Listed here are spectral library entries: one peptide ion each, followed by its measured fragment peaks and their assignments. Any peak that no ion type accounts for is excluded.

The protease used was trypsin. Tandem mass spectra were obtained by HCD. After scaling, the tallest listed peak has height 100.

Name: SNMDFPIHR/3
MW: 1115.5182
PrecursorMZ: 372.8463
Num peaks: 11
110.07 100 imm. H
120.08 31 imm. F
158.09 6 y1-17
175.12 67 y1
185.06 5 b2-17
202.08 5 b2
261.66 6 y4^2+
312.18 37 y2
408.24 5 y3-17
425.26 54 y3
522.32 17 y4
How sure: near certain

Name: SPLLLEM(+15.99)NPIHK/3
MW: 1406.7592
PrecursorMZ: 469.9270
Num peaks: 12
110.07 48 imm. H
129.10 100 y1-18
130.09 52 y1-17
147.11 83 y1
157.10 70 a2
185.09 35 b2
284.17 36 y2
298.18 19 b3
494.31 39 y4
499.26 15 y8^2+
608.36 14 y5
755.39 18 y6
How sure: near certain

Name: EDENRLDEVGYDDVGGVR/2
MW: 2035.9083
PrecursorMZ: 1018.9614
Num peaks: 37
112.09 4 imm. R-17
136.08 9 imm. Y
158.09 6 y1-17
175.12 38 y1
257.16 5 y2-17
358.16 6 internal LDE
371.20 10 y4-17
388.23 7 y4
487.30 100 y5
602.33 51 y6
644.26 10 b5
717.36 6 y7
757.35 6 b6
775.38 6 y14^2+
823.90 5 y15-17^2+
832.41 32 y15^2+
854.37 7 b7-18
872.38 46 b7
880.42 5 y8
887.92 7 y16-18^2+
888.43 10 y16-17^2+
896.93 69 y16^2+
937.44 26 y9
954.45 17 y17^2+
1001.43 21 b8
1009.96 92 p-18^2+
1036.51 21 y10
1100.49 9 b9
1147.54 7 y11-18
1165.55 40 y11
1280.58 15 y12
1393.66 13 y13
1417.59 4 b12-18
1435.60 27 b12
1532.63 9 b13-18
1550.63 49 b13
1862.80 5 b17
How sure: near certain